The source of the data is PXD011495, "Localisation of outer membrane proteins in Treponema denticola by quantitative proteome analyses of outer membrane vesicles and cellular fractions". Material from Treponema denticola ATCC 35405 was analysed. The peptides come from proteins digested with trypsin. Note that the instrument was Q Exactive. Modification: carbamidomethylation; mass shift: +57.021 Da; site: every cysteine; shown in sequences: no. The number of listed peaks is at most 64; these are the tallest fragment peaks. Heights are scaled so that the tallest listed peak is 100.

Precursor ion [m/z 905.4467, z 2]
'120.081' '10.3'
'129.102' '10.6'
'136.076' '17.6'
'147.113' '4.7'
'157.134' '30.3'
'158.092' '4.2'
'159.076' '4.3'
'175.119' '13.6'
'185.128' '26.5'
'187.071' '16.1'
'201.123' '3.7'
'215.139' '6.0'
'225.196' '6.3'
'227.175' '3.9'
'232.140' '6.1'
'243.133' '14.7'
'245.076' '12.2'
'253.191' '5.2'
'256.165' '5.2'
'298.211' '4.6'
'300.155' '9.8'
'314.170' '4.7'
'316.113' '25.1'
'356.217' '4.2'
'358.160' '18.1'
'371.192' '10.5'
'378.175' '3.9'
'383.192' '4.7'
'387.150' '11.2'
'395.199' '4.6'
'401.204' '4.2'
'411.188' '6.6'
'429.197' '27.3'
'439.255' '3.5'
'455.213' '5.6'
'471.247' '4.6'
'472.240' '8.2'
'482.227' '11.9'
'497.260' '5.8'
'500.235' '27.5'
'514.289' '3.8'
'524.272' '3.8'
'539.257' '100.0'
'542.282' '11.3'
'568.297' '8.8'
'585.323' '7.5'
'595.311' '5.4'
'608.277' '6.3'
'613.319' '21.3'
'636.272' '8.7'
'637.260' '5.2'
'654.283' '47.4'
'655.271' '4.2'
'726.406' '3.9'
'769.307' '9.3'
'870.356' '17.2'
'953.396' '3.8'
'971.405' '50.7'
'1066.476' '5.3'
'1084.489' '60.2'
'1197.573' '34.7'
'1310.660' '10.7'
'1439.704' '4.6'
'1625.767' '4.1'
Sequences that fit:
1) AIADELIITTDDGSYGR, 99%
PTMs: none; Chemical formula: C77H124N20O30; Precursor mass error: -0.2 ppm; Matched intensity: 83%; Cleavages seen: 14 of 16; From protein: Oxidoreductase, NAD-binding (TDE_0408, Q73QN5); Location: 148-164; Organism: Treponema denticola; Residues the ladder does not order: A1-I2, G13-S14
Fragment annotation:
136.076  imm Y
157.134  a2
158.092  y1-NH3
159.076  int(AD-CO)
175.119  y1
185.128  b2
187.071  int(AD)
215.139  int(IT)
227.175  int(LI)
232.140  y2
243.133  int(EL)
245.076  int(DE)
256.165  b3
300.155  int(IAD)
316.113  int(ADE)
356.217  int(ELI)
358.160  int(DEL)
371.192  b4
378.175  y3-NH3
395.199  y3
429.197  int(IADE)
471.247  int(DELI)
472.240  a5
500.235  b5
539.257  y5
585.323  a6
595.311  b6-H2O
613.319  b6
636.272  y6-H2O
637.260  y6-NH3
654.283  y6
726.406  b7
769.307  y7
870.356  y8
953.396  y9-H2O
971.405  y9
1066.476  y10-H2O
1084.489  y10
1197.573  y11
1310.660  y12
1439.704  y13
1625.767  y15